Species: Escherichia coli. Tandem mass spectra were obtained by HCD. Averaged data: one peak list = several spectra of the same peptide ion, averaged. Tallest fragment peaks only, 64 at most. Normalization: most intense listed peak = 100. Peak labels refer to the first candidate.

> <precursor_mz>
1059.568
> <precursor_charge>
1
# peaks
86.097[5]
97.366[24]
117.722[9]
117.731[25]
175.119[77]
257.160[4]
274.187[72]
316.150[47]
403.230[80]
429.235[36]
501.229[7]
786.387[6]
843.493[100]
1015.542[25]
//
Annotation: 175.119 y1, 274.187 y2, 403.230 y3, 843.493 y7, 316.150 b3, 429.235 b4, 786.387 b7, 501.229 y4-NH3, 86.097 immonium L/I
Call: TDVLIDEVR
Certainty: 99%
Other possibilities: none
PTMs: none; Intensity explained: 83%; Backbone bonds with an ion: 6 of 8; Order not shown by the fragments: T1-D2, I5-D6